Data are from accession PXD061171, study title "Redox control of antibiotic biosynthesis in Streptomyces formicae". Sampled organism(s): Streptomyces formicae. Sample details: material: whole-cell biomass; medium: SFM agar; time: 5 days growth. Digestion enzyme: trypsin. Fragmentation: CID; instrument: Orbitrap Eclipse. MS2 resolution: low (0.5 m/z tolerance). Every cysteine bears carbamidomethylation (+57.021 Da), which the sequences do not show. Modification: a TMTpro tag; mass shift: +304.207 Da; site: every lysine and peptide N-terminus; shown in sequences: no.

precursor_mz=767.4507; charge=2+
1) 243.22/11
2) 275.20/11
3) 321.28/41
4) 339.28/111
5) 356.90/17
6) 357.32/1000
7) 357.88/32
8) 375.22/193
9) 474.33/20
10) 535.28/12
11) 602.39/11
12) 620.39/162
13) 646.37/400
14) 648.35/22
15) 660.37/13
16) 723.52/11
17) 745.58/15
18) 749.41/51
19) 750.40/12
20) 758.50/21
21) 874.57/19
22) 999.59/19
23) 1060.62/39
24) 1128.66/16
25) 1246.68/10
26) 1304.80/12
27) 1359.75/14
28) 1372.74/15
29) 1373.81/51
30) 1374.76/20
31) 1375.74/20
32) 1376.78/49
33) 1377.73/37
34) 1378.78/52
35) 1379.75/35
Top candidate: TELLLGEWLR 90%
Chemical formula: C65[13C]7H117N15[15N]2O19
Error: -1.2 ppm
Bonds covered: 6 of 9
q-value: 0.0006
Source protein: Putative transcriptional regulator (KY5_1586, A0A291Q572)
Taxon: Streptomyces formicae
Observed mass: 1532.887 Da
Annotation:
| m/z | ion |
|---|---|
| 620.39 | a3 |
| 1060.62 | b7 |
| 648.35 | b3 |
| 758.50 | p-H2O^2 |
| 474.33 | y3 |
| 874.57 | b5 |
| 1359.75 | b9 |
| 535.28 | b2 |
| 1246.68 | b8 |